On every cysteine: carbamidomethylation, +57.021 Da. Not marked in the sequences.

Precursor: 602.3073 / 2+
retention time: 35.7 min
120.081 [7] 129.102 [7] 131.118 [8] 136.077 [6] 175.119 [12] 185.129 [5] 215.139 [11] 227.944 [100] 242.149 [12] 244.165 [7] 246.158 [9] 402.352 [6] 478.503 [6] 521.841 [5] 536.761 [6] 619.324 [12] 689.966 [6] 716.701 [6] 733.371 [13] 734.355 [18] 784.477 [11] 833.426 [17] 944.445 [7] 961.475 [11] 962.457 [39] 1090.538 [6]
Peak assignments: 175.119 y1; 242.149 b2; 536.761 y9-H2O++; 619.324 y5; 734.355 y6; 833.426 y7; 944.445 y8-H2O; 962.457 y8; 1090.538 y9
Best hit: IQEVDAQ(deam)MLR, probability 90%
Molecular formula: C50H86N14O18S
Explained intensity: 37%
Backbone bonds with an ion: 6 of 9
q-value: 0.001
Species: Mus musculus
Observed mass: 1202.600 Da

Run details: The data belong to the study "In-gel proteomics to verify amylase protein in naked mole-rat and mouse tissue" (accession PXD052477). The study covers Mus musculus and Heterocephalus glaber. Experimental condition: extract: in-gel tryptic digest. The protease used was trypsin. Instrument used: Orbitrap Exploris 480. Fragmentation used: HCD.